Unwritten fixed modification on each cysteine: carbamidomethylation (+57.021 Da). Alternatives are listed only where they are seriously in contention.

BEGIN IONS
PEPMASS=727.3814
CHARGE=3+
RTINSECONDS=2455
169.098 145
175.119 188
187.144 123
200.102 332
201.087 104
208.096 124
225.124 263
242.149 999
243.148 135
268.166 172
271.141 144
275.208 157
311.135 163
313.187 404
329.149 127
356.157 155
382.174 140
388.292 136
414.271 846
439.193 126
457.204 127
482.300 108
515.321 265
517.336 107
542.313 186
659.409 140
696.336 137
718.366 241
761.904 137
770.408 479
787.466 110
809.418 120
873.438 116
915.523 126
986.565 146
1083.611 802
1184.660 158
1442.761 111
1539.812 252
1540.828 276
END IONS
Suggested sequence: LQAAGAEPSGNTPAQQAAEIKK
Match probability: 75%
Lower-ranked matches: none
Neutral mass: 2179.122 Da
Fragment matches: {"b2": 242.149, "y10": 1083.611, "y15^2+": 770.408, "b3": 313.187, "internal QA": 200.102, "y15 iso1": 1540.828, "b2-NH3": 225.124, "y15": 1539.812, "y10^2+": 542.313, "y11": 1184.660, "y2": 275.208, "internal PSGN": 356.157, "y9": 986.565, "internal PA": 169.098, "internal QAA": 271.141, "y6": 659.409, "y15-NH3^2+": 761.904, "y3": 388.292, "internal PSGNT": 457.204, "y8": 915.523, "y14": 1442.761, "y7": 787.466, "y4": 517.336, "internal AE": 201.087}

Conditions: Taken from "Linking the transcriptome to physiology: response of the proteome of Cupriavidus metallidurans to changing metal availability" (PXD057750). The sample analysed here came from Cupriavidus metallidurans CH34. Recorded for this sample: medium: Tris-buffered mineral salt medium with sodium gluconate. Digestion: trypsin. Note that the data were acquired on Orbitrap Exploris 480 with HCD fragmentation.